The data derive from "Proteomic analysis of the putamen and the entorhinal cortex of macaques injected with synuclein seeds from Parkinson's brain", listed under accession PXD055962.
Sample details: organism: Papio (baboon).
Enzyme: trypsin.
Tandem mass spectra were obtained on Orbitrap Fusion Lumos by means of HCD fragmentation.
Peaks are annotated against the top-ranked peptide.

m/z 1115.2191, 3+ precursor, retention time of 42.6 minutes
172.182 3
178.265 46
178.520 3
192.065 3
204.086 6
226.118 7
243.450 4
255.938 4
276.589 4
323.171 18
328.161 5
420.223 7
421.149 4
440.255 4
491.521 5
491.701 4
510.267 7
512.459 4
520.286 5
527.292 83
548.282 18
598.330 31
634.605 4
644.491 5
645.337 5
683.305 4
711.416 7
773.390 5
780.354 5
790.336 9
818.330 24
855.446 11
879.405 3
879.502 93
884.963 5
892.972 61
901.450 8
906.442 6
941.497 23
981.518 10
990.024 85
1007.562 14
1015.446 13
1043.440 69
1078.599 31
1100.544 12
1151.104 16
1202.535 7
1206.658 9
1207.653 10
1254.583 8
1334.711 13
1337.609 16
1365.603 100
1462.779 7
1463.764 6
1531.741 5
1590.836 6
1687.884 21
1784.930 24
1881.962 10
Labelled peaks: 527.292 is y5, 598.330 is y6, 711.416 is y7, 879.502 is y9, 440.255 is y9++, 1007.562 is y10, 1078.599 is y11, 1206.658 is y12, 1334.711 is y13, 1462.779 is y14, 1590.836 is y15, 1687.884 is y16, 1784.930 is y17, 892.972 is y17++, 941.497 is y18++, 990.024 is y19++, 1151.104 is y22++, 818.330 is b7, 1043.440 is b10, 1365.603 is b13, 683.305 is b13++, 780.354 is b15++, 510.267 is y5-NH3, 981.518 is y19-NH3++, 790.336 is a7, 1015.446 is a10, 1337.609 is a13, 226.118 is internal PQ, 323.171 is internal PPQ, 328.161 is internal QQA, 420.223 is internal PPQP, 548.282 is internal PPPQQ, 645.337 is internal PPPPQQ, 1207.653 is y12 M+1
Proposed peptides:
  YSEATEHPGAPPQPPPPQQQQAQPALAPPSAR (0.99)
Calculated monoisotopic mass: 3342.6382 Da; Error: -0.8 ppm; Explained intensity: 82%; Backbone bonds with an ion: 16 of 31; Precursor neutral mass: 3342.635 Da